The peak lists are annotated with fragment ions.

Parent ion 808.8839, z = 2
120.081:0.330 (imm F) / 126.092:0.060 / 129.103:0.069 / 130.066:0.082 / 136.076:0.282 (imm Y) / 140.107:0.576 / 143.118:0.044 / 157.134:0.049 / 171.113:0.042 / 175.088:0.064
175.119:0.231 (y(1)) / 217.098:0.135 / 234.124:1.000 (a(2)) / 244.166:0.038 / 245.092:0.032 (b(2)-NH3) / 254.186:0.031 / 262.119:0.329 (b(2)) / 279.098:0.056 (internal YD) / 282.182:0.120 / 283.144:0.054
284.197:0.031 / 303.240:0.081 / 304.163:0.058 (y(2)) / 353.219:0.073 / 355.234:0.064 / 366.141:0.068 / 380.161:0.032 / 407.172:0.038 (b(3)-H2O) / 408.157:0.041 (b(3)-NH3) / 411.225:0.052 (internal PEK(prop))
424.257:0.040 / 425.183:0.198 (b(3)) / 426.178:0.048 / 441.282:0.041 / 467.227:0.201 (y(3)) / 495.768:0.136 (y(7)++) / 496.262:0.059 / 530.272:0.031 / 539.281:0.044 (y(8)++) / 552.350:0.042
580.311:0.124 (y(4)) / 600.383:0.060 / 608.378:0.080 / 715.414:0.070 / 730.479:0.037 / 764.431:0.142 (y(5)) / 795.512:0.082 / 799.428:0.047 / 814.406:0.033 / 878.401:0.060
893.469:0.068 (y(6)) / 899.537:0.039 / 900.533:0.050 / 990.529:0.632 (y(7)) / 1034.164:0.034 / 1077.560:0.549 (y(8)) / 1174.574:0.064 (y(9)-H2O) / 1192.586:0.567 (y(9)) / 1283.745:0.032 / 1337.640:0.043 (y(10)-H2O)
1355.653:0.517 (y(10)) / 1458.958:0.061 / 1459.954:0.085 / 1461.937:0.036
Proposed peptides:
1) NFYDSPEK(prop)IYER (confidence 90%)
PTMs: propionylation on K8; Chemical formula: C74H105N17O24; Calculated monoisotopic mass: 1615.7518 Da; Precursor error: +0.9 ppm; Cleavages seen: 10 of 11; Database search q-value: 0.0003; Protein: NADH dehydrogenase [ubiquinone] 1 beta subcomplex subunit 5, mitochondrial (NDUFB5, O43674); Position in protein: 124-135; Protein's organism: Homo sapiens; Observed mass: 1615.753 Da; Stretches of unproven order: N1-F2

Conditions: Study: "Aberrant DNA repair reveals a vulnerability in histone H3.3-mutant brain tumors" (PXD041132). The specimen is from Homo sapiens. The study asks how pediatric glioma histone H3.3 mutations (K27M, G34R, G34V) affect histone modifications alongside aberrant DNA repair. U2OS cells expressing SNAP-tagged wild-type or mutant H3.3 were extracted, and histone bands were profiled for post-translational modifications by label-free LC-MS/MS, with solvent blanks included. Protease used: trypsin. Instrument = Q Exactive HF; fragmentation = HCD.